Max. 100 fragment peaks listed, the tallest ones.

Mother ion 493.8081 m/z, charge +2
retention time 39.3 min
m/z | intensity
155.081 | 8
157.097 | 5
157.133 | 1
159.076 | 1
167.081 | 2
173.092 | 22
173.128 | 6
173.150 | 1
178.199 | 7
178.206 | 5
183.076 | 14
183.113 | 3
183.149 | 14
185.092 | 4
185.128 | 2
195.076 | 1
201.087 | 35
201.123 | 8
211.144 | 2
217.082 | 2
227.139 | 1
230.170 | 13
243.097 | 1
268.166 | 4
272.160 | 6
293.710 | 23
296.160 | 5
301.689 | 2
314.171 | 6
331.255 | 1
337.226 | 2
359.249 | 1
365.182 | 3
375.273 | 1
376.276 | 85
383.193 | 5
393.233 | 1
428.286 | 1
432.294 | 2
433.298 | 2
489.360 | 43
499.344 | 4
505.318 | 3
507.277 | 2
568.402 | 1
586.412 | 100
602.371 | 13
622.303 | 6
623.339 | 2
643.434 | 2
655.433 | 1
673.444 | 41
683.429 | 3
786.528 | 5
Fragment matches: 376.276 [y1 +K(tmt)] | 489.360 [y2 +I] | 586.412 [y3 +P] | 673.444 [y4 +S] | 337.226 [y4++] | 786.528 [y5 +L] | 201.087 [b2 +EA] | 314.171 [b3 +L] | 359.249 [y1-NH3] | 568.402 [y3-H2O] | 655.433 [y4-H2O] | 183.076 [b2-H2O] | 296.160 [b3-H2O] | 383.193 [b4-H2O] | 173.092 [a2] | 157.097 [int(SP-CO)] | 157.133 [int(AL-CO)] | 167.081 [int(SP-H2O)] | 173.128 [int(LS-CO)] | 183.113 [int(LS-H2O)] | 183.149 [int(PI-CO)] | 185.092 [int(SP)] | 185.128 [int(AL)] | 201.123 [int(LS)] | 211.144 [int(PI)] | 272.160 [int(ALS)] | 230.170 [intact tag]
Proposed peptide: EALSPIK(tmt)
Chance of being right: 98%
Competing matches: nothing close
Theoretical neutral mass: 985.6011 Da | Precursor error: +0.6 ppm | Intensity explained: 81% | Bonds covered: 5 of 6 | Measured neutral mass: 985.602 Da

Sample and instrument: organism=Mus musculus. The sample: run type: fraction series; material: liver; genotype: Hlcs floxed; time: 24 h fasted; tmt mix: eGFP-injected control and iCre-injected Hlcs liver knockout; fraction: 20. Enzyme used for proteolysis: trypsin. Instrument and fragmentation method: Orbitrap Fusion Lumos, HCD.